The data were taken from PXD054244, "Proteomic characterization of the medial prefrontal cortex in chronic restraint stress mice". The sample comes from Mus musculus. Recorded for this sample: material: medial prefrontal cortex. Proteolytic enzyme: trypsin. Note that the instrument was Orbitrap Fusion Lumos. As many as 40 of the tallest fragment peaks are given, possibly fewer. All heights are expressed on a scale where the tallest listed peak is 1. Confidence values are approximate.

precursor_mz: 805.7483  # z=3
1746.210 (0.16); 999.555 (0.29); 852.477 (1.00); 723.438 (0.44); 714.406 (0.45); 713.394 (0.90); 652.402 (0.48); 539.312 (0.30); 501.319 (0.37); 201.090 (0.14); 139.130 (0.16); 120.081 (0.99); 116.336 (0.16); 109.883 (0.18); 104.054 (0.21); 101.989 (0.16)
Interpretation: (tmtpro)-SFIAEFMESLQDPDLNVR
Posterior probability: 0.90
Other candidates: n/a
Calculated mass: 2414.2113 Da; Cleavages seen: 7 of 17; Source protein: Cullin-associated NEDD8-dissociated protein 2 (Cand2, Q6ZQ73); Residues: 1010-1027; Taxon: Mus musculus; Measured neutral mass: 2414.223 Da; Residues the ladder does not order: S1-F2, M7-D12, P13-D14, L15-R18
Ions assigned: {"104.054": "M immonium", "120.081": "F immonium", "501.319": "y4", "539.312": "b2", "652.402": "b3", "713.394": "y6", "723.438": "b4", "852.477": "b5", "999.555": "b6"}